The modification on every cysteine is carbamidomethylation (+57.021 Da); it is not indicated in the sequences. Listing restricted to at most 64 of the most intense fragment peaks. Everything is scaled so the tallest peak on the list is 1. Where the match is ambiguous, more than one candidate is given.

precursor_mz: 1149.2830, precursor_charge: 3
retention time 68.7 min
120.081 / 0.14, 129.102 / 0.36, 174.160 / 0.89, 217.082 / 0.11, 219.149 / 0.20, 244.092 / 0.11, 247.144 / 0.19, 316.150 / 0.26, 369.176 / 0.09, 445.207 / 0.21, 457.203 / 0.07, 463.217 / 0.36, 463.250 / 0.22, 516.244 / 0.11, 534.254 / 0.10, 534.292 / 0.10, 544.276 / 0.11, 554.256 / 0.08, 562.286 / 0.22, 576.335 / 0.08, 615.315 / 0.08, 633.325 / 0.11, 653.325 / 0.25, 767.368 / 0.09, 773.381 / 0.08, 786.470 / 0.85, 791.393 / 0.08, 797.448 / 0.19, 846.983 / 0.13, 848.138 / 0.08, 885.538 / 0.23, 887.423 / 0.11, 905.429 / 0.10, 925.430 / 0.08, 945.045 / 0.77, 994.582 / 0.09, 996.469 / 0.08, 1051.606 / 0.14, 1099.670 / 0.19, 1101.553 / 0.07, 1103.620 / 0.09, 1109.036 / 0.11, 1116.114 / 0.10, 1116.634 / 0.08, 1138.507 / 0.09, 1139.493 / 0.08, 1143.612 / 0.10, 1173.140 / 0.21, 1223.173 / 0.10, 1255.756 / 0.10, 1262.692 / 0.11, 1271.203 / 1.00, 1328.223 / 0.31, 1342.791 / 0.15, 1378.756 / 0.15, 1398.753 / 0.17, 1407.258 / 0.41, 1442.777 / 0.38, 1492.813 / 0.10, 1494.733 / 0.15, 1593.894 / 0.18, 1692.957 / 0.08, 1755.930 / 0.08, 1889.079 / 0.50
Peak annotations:
* 463.250 = y4
* 576.335 = y5 +L
* 786.470 = y7 +PL
* 885.538 = y8 +V
* 1099.670 = y10 +TI
* 1255.756 = y12 +GV
* 1342.791 = y13 +S
* 1593.894 = y16 +GGH
* 797.448 = y16^2
* 1692.957 = y17 +V
* 846.983 = y17^2
* 1889.079 = y19 +PV
* 945.045 = y19^2
* 994.582 = y20^2 +V
* 1051.606 = y21^2 +N
* 1116.114 = y22^2 +E
* 1173.140 = y23^2 +N
* 1271.203 = y25^2 +PV
* 1328.223 = y26^2 +N
* 1378.756 = y27^2 +T
* 1407.258 = y28^2 +G
* 1442.777 = y29^2 +A
* 247.144 = b2 +FV
* 463.217 = b4 +SE
* 562.286 = b5 +V
* 633.325 = b6 +A
* 791.393 = b8 +GT
* 905.429 = b9 +N
* 1101.553 = b11 +PV
* 129.102 = y1-H2O
* 1262.692 = y25-NH3^2
* 1398.753 = y28-NH3^2
* 445.207 = b4-H2O
* 544.276 = b5-H2O
* 615.315 = b6-H2O
* 773.381 = b8-H2O
* 887.423 = b9-H2O
* 219.149 = a2
* 534.292 = a5
* 1143.612 = parent-NH3^3
* 217.082 = int. SE
* 244.092 = int. NE
* 316.150 = int. VSE
* 457.203 = int. VNEN
* 554.256 = int. PVNEN
* 653.325 = int. PVNENV
* 120.081 = Imm-F
First choice: FVSEVAGTNPVNENVPVVGGHSGVTIVPLLSQTK 0.99
Modified residues: none
Error: +0.5 ppm
Share of listed intensity explained: 81%
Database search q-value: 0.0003
From protein: Malate dehydrogenase (MDH1-1, Q5AMP4)
Protein positions: 172-205
Protein's organism: Candida albicans
Order not fixed by the main ion series: F1-V2, S3-E4, P10-V11, P16-V17, G19-H21, G23-V24, T25-I26, P28-L29, S31-K34

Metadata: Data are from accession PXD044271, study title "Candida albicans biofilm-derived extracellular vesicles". Biological source: Candida albicans. The peptides result from digestion with trypsin. The mass spectrometer was Q Exactive HF.